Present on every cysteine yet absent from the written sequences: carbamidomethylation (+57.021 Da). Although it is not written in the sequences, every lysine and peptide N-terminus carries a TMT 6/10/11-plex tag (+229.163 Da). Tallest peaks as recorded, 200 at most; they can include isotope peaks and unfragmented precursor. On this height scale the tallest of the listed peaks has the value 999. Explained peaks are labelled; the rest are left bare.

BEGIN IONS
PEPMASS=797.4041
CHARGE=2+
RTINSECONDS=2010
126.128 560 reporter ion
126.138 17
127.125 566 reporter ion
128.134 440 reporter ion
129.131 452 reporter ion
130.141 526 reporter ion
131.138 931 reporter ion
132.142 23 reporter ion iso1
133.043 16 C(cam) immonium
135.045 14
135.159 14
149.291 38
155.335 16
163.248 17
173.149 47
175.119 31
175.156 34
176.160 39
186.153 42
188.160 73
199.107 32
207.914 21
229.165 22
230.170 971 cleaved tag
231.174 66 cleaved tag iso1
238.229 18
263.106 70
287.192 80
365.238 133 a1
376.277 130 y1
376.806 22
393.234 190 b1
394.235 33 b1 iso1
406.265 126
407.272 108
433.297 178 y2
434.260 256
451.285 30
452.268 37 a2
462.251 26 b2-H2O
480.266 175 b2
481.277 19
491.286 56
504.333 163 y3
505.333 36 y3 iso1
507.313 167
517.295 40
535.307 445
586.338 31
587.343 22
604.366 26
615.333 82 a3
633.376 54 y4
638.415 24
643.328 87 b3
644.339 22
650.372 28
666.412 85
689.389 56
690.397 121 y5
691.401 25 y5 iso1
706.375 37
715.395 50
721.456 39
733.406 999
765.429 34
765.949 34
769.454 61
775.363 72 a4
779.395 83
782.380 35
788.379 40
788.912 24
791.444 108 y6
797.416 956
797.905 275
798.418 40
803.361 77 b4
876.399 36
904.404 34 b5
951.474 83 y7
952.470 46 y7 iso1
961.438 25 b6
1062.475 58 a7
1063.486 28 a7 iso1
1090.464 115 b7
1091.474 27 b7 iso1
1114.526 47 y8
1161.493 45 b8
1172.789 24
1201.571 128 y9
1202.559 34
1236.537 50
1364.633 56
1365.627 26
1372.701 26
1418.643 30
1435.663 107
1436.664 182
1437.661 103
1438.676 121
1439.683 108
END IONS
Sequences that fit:
  YSYCTGEAGK, probability 99%
Chemical formula: C64[13C]8H110N14[15N]2O22S | Intensity explained: 54% | Observed mass: 1592.794 Da | Stretches of unproven order: none

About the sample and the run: Organisms in this study: Homo sapiens and Mus musculus. Sample conditions: method: TMT isobaric labelling, high pH reversed-phase fractionation, nanoLC-MS/MS DDA; fraction: fraction 11. The digest was prepared with trypsin. Fragmented using HCD.